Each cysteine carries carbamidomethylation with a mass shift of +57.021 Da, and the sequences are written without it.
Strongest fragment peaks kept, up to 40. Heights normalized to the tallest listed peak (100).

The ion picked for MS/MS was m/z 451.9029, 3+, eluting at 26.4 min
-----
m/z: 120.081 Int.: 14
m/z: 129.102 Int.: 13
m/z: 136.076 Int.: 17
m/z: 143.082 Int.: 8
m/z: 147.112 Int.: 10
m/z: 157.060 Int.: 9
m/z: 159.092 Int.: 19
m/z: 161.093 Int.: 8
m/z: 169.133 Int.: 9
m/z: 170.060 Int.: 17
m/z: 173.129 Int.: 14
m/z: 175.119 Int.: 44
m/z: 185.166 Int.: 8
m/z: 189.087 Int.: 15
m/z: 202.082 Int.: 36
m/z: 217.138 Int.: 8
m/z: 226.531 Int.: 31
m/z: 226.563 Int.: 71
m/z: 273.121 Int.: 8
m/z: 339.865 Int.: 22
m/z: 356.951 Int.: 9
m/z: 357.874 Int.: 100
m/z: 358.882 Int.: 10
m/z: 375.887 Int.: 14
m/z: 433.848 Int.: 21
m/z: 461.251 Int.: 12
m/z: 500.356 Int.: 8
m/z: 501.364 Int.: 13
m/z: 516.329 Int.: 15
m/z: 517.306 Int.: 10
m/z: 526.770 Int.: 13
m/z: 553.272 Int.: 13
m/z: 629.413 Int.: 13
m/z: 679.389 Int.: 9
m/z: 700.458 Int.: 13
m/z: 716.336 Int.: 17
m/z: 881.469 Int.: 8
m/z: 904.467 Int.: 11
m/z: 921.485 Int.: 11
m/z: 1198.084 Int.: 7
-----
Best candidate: TSLMNQYVNKR
Conf.: high
Monoisotopic mass: 1352.6871 Da | Error: -0.1 ppm | Matched intensity: 22% | Cleavages seen: 6 of 10
Peak identities:
-----
m/z: 120.081 Int.: 14 <n/a>
m/z: 129.102 Int.: 13 <n/a>
m/z: 136.076 Int.: 17 <Y immonium>
m/z: 143.082 Int.: 8 <n/a>
m/z: 147.112 Int.: 10 <n/a>
m/z: 157.060 Int.: 9 <n/a>
m/z: 159.092 Int.: 19 <n/a>
m/z: 161.093 Int.: 8 <a2>
m/z: 169.133 Int.: 9 <n/a>
m/z: 170.060 Int.: 17 <n/a>
m/z: 173.129 Int.: 14 <n/a>
m/z: 175.119 Int.: 44 <y1>
m/z: 185.166 Int.: 8 <n/a>
m/z: 189.087 Int.: 15 <b2>
m/z: 202.082 Int.: 36 <n/a>
m/z: 217.138 Int.: 8 <n/a>
m/z: 226.531 Int.: 31 <n/a>
m/z: 226.563 Int.: 71 <n/a>
m/z: 273.121 Int.: 8 <n/a>
m/z: 339.865 Int.: 22 <n/a>
m/z: 356.951 Int.: 9 <n/a>
m/z: 357.874 Int.: 100 <n/a>
m/z: 358.882 Int.: 10 <n/a>
m/z: 375.887 Int.: 14 <n/a>
m/z: 433.848 Int.: 21 <n/a>
m/z: 461.251 Int.: 12 <y7^2>
m/z: 500.356 Int.: 8 <n/a>
m/z: 501.364 Int.: 13 <n/a>
m/z: 516.329 Int.: 15 <y4>
m/z: 517.306 Int.: 10 <n/a>
m/z: 526.770 Int.: 13 <y8^2>
m/z: 553.272 Int.: 13 <n/a>
m/z: 629.413 Int.: 13 <n/a>
m/z: 679.389 Int.: 9 <y5>
m/z: 700.458 Int.: 13 <n/a>
m/z: 716.336 Int.: 17 <n/a>
m/z: 881.469 Int.: 8 <n/a>
m/z: 904.467 Int.: 11 <y7-NH3>
m/z: 921.485 Int.: 11 <y7>
m/z: 1198.084 Int.: 7 <n/a>
-----

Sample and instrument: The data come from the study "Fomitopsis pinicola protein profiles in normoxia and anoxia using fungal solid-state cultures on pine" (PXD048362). This one is from Fomitopsis pinicola. Protein cleavage by trypsin. Instrument of acquisition: Orbitrap Exploris 480.